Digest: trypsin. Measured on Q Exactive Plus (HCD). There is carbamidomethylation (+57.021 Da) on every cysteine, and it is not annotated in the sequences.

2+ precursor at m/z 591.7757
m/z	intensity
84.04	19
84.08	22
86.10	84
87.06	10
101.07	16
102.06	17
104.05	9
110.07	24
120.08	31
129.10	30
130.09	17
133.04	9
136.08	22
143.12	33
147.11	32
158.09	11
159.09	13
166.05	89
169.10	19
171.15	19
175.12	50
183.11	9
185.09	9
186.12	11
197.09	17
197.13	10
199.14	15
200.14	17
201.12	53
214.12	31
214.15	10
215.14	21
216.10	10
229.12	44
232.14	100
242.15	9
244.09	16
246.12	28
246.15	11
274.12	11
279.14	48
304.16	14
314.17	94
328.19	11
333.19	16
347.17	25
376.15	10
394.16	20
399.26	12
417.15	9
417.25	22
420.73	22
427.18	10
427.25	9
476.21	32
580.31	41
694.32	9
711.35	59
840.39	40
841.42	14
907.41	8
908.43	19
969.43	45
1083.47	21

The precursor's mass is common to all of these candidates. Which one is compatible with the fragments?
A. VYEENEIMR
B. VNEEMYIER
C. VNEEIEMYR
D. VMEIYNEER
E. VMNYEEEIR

B, that is, VNEEMYIER.

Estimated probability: 99%
Assignments:
m/z 84.04: Imm-E-H2O
m/z 86.10: Imm-L/I
m/z 87.06: Imm-N
m/z 102.06: Imm-E
m/z 104.05: Imm-M
m/z 136.08: Imm-Y
m/z 158.09: y1-NH3
m/z 175.12: y1
m/z 186.12: a2
m/z 197.09: b2-NH3
m/z 214.12: b2
m/z 304.16: y2
m/z 417.25: y3
m/z 580.31: y4
m/z 694.32: y5-NH3
m/z 711.35: y5
m/z 840.39: y6
m/z 969.43: y7
m/z 1083.47: y8